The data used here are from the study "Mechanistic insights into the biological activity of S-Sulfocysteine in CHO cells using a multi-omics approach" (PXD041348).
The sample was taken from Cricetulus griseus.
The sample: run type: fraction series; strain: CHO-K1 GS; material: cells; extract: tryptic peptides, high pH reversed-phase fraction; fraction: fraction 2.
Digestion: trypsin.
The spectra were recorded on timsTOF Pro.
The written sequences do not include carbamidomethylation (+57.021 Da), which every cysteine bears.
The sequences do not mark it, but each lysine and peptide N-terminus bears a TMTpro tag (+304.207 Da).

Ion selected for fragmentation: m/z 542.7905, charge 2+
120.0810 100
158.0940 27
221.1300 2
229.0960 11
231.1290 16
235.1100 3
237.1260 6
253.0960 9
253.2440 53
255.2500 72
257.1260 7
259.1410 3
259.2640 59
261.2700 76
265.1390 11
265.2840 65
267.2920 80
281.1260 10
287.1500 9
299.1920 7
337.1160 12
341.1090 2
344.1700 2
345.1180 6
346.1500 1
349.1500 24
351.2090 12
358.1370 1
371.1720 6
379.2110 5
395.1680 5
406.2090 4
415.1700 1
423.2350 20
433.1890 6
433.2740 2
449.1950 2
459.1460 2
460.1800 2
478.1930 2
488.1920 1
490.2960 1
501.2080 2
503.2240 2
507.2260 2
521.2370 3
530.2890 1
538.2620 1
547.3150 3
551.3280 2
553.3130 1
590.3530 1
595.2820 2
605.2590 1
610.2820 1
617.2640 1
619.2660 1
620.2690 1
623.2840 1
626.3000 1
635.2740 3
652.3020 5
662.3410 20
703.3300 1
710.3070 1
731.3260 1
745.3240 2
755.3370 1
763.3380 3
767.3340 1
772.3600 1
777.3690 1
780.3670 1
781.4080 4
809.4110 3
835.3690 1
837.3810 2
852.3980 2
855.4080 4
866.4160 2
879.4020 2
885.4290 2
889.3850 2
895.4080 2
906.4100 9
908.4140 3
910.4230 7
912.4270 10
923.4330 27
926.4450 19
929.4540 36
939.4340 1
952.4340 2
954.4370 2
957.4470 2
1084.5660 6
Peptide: QGGDFTR
Confidence in the match: 0.98
Molecular formula: C40[13C]7H74N12[15N]2O15
Monoisotopic mass: 1083.5634 Da
Error: +2.8 ppm
Cleavages seen: 5 of 6
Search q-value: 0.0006
Residues whose order the peaks leave open: T6-R7
What each peak is: 120.0810 imm F | 158.0940 y1-NH3 | 662.3410 b4 | 423.2350 y3 | 1084.5660 prec | 652.3020 y6 | 406.2090 y3-NH3 | 635.2740 y6-NH3 | 521.2370 y4-NH3 | 809.4110 b5 | 547.3150 b3 | 259.1410 y2-NH3 | 595.2820 y5 | 433.2740 b1 | 490.2960 b2 | 530.2890 b3-NH3 | 538.2620 y4